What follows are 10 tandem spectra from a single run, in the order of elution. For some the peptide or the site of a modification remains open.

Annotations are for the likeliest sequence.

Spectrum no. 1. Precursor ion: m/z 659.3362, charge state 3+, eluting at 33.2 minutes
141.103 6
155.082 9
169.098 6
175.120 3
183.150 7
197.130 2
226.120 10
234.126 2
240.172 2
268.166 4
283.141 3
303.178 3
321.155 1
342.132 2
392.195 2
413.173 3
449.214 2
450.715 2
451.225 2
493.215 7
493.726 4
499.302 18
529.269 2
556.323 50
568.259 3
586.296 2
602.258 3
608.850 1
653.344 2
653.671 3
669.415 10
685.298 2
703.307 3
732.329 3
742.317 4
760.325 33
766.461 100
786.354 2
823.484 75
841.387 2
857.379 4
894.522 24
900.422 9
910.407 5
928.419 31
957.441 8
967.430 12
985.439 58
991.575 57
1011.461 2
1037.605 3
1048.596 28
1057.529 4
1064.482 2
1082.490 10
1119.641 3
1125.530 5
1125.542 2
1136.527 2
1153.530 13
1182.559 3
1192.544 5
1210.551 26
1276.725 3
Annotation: no assignments
First choice: no peptide assigned
Measured neutral mass: 1974.987 Da

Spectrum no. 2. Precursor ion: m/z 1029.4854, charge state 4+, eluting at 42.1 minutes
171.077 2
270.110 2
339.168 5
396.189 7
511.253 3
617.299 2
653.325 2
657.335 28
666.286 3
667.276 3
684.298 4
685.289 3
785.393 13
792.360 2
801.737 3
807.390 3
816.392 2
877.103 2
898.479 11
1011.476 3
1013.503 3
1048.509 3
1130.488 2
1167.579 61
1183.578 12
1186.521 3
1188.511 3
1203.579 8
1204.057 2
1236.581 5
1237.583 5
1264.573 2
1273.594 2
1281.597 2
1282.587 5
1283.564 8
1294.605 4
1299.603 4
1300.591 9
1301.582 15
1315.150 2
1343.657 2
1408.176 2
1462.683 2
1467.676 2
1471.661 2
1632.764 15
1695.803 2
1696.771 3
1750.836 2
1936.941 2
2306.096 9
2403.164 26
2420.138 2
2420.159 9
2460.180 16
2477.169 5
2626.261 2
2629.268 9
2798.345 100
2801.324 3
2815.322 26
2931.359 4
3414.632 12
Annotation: no assignments
First choice: no peptide assigned
Measured neutral mass: 4113.912 Da

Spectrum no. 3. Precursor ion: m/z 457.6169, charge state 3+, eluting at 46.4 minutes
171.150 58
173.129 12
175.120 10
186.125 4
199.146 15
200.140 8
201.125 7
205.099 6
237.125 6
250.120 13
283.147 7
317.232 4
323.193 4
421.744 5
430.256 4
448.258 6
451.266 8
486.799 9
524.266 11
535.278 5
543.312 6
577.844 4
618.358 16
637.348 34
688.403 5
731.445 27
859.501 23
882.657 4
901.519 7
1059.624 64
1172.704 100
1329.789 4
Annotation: {"171.150": "a2", "173.129": "internal IS-CO", "175.120": "y1", "199.146": "b2", "201.125": "internal IS", "317.232": "y2", "421.744": "y7-NH3^2+", "430.256": "y7^2+", "486.799": "y8^2+", "577.844": "y10-H2O^2+", "618.358": "y5", "731.445": "y6", "859.501": "y7", "1059.624": "y9", "1172.704": "y10"}
First choice: VVISLQLTAEK[+14.0157]R, probability 0.90
Modifications: methylation on K11; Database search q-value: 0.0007; Organism: Homo sapiens; Measured neutral mass: 1369.829 Da

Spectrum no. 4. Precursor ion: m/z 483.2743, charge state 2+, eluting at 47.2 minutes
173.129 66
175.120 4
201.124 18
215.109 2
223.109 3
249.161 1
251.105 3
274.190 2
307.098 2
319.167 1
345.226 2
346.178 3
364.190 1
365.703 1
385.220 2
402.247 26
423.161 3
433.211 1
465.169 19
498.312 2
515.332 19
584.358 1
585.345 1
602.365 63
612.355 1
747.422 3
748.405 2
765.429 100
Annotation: no assignments
First choice: no confident match
Measured neutral mass: 964.534 Da

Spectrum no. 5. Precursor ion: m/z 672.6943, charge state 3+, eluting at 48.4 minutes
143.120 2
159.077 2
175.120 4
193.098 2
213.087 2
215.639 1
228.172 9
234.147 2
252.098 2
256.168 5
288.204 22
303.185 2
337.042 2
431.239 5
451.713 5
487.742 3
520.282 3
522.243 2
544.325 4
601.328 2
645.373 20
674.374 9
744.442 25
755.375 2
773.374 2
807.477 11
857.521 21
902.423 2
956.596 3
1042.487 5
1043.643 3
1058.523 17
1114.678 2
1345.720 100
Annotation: {"175.120": "y1", "228.172": "a2", "256.168": "b2", "303.185": "y2", "431.239": "y3", "544.325": "y4", "645.373": "y5", "744.442": "y6", "755.375": "b8-H2O", "857.521": "y7", "902.423": "b9", "956.596": "y8", "1042.487": "b11-H2O", "1043.643": "y9", "1114.678": "y10"}
First choice: [+57.0215]-VVGSSGTQEASVLVTIQQR, probability 0.65
Measured neutral mass: 2015.061 Da

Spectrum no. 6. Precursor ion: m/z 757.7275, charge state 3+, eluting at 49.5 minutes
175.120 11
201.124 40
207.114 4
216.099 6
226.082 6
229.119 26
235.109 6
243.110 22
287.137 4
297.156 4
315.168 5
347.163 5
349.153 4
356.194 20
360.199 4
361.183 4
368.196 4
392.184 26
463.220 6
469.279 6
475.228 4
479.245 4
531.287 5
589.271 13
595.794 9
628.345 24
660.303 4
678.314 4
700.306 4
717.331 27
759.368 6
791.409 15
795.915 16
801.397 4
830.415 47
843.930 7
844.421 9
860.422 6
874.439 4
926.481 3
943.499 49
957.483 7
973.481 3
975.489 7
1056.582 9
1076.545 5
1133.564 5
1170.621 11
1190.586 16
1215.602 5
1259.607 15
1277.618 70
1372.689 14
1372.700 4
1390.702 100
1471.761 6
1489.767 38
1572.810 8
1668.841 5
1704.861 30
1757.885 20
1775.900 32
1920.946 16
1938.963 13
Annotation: no assignments
First choice: no peptide assigned
Measured neutral mass: 2270.161 Da

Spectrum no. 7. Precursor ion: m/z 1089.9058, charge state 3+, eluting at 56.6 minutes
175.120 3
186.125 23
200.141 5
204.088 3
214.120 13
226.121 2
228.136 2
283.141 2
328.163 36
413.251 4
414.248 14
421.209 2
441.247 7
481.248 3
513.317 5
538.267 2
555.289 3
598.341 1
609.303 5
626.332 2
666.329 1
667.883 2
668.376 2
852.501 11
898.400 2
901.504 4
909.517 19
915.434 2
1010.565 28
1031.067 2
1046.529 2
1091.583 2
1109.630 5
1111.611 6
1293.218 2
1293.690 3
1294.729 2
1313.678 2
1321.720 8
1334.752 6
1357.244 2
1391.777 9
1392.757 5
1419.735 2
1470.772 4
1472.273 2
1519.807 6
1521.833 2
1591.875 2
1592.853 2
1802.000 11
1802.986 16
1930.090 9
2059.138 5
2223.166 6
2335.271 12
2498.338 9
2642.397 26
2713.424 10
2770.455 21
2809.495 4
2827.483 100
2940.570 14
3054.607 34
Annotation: {"175.120": "y1", "186.125": "a2", "200.141": "internal NI-CO", "214.120": "b2", "226.121": "internal PQ", "228.136": "internal NI", "283.141": "internal GPQ", "328.163": "b3", "413.251": "a4", "414.248": "y4", "421.209": "internal YEK", "441.247": "b4", "481.248": "b5-NH3", "513.317": "y5", "538.267": "b6-NH3", "555.289": "b6", "609.303": "b7-NH3", "626.332": "b7", "666.329": "b8-NH3", "667.883": "y13^2+", "852.501": "y8", "901.504": "y18^2+", "909.517": "y9", "915.434": "b10-H2O", "1010.565": "y10", "1046.529": "b11", "1109.630": "y11", "1111.611": "y21^2+", "1313.678": "b26^2+", "1321.720": "y25^2+", "1334.752": "y13", "1357.244": "y26^2+", "1391.777": "y14", "1470.772": "y29^2+", "1591.875": "y16", "1802.000": "y18", "1930.090": "y19", "2059.138": "y20", "2335.271": "y22", "2498.338": "y23", "2642.397": "y25", "2713.424": "y26", "2770.455": "y27", "2809.495": "y28-H2O", "2827.483": "y28", "2940.570": "y29", "3054.607": "y30"}
First choice: [+57.0215]-GVNIGGAGSYIYEKPLAEGPQVTGPIEVPAAR, probability 0.65
Measured neutral mass: 3266.696 Da

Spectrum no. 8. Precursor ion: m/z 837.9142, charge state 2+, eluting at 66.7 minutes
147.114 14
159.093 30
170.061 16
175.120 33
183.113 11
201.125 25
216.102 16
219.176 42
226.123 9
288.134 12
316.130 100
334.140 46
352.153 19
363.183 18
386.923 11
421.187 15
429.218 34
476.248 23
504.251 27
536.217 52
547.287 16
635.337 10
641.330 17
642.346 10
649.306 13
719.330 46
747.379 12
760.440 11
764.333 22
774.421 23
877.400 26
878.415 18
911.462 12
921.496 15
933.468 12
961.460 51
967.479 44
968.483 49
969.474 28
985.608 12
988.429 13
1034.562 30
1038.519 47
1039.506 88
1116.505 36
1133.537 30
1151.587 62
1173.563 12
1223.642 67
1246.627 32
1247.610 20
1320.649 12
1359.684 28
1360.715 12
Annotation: {"147.114": "y1", "159.093": "imm. W", "288.134": "a2", "316.130": "b2", "421.187": "y3", "429.218": "b3", "536.217": "y4", "649.306": "y5", "764.333": "y6", "877.400": "y7", "988.429": "y8-NH3", "1116.505": "y9-NH3", "1133.537": "y9", "1246.627": "y10", "1359.684": "y11"}
First choice: WELLQQLDLN[+0.9840]NC[+57.0215]K, probability 0.98
Modifications: deamidation on N10 and carbamidomethylation on C12; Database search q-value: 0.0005; Measured neutral mass: 1673.814 Da

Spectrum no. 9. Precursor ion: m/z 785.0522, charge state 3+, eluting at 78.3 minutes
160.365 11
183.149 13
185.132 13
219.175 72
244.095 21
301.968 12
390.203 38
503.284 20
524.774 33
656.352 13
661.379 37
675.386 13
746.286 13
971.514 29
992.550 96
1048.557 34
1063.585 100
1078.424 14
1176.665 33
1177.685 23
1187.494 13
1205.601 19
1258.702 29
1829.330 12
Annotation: {"185.132": "internal IA", "244.095": "internal DQ", "390.203": "y4", "503.284": "y5", "746.286": "b7-H2O", "992.550": "y9", "1063.585": "y10", "1078.424": "b10", "1176.665": "y11", "1258.702": "y12-NH3"}
First choice: ETTDTDTADQVIASFK[+27.9949]VLAGDK, probability 0.40
Measured neutral mass: 2352.135 Da

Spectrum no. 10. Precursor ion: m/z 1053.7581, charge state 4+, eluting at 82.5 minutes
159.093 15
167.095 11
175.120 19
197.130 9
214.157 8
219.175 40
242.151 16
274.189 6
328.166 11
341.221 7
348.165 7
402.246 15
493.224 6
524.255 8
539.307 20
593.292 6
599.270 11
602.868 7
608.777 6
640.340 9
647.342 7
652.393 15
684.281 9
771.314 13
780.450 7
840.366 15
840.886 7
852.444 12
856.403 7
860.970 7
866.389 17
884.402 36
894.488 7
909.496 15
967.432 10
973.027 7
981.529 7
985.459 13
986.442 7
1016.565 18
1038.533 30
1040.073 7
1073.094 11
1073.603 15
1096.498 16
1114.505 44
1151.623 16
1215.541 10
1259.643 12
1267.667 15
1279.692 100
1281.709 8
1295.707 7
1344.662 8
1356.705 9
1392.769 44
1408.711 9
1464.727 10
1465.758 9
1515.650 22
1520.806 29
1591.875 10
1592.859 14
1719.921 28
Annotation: {"167.095": "a1", "175.120": "y1", "214.157": "internal QL-CO", "242.151": "internal QL", "274.189": "y2", "328.166": "internal QAQ", "402.246": "y3", "493.224": "b8^2+", "524.255": "b4", "539.307": "y4", "599.270": "b10-H2O^2+", "640.340": "y11^2+", "652.393": "y5", "684.281": "b5", "771.314": "b6", "780.450": "y6", "856.403": "a7", "866.389": "b7-H2O", "884.402": "b7", "909.496": "y7", "967.432": "b8-H2O", "985.459": "b8", "1016.565": "y18^2+", "1038.533": "y8", "1073.094": "y19^2+", "1073.603": "y19^2+ isotope", "1096.498": "b9-H2O", "1114.505": "b9", "1151.623": "y9", "1215.541": "b10", "1279.692": "y11", "1392.769": "y12", "1520.806": "y13", "1591.875": "y14", "1719.921": "y15"}
First choice: H[+57.0215]SLEC[+57.0215]SLTETESNYC[+57.0215]AQLAQIQAQIGALEEQLHQVR, probability 0.35; alternatively [+57.0215]-HSLEC[+57.0215]SLTETESNYC[+57.0215]AQLAQIQAQIGALEEQLHQVR, probability 0.30
The peaks do not settle the modification site.
Measured neutral mass: 4211.003 Da

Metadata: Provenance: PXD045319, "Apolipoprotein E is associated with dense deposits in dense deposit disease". Sample species: Homo sapiens. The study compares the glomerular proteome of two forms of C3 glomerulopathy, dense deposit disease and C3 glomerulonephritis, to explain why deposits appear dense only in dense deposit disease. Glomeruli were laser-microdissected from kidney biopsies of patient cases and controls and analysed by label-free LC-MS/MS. Recorded for this sample: material: laser-microdissected glomeruli (FFPE kidney biopsy); clinical group: dense deposit disease. Proteins were proteolysed with trypsin.